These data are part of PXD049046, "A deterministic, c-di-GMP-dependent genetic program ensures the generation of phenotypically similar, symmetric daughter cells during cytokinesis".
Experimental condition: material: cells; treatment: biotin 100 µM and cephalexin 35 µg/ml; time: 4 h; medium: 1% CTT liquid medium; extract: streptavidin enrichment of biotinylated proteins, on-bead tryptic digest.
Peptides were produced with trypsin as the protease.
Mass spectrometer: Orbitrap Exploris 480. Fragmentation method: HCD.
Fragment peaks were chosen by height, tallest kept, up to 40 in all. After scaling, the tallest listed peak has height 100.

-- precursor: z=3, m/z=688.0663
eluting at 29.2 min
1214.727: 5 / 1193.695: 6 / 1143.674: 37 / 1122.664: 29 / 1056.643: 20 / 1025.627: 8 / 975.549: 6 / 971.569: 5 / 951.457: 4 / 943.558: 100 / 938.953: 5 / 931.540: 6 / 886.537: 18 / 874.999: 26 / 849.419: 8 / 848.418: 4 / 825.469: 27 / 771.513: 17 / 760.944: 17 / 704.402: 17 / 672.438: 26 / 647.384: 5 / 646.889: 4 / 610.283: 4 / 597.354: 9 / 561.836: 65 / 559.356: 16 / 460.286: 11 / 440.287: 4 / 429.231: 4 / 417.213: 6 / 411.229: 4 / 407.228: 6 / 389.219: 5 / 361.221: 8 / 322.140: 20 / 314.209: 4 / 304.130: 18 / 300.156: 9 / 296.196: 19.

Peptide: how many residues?
Number of residues: 19.

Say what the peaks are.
[(1122.664, "y10"), (561.836, "y10++"), (1193.695, "y11 +A"), (597.354, "y11++"), (646.889, "y12++ +V"), (704.402, "y13++ +D"), (760.944, "y14++ +L"), (825.469, "y15++ +E"), (874.999, "y16++ +V"), (931.540, "y17++ +I"), (314.209, "b3 +LSI"), (296.196, "b3-H2O")]

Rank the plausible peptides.
LSIVELDVAPPQKGEVLVR
Confidence: confident
Close rivals: -

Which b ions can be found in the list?
b3.

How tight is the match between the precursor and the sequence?
Error in ppm: -3.1 (calculated m/z 688.0684).

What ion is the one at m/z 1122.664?
The peak at m/z 1122.664 comes from y10, that is, the last 10 residues (PPQKGEVLVR), charge 1+.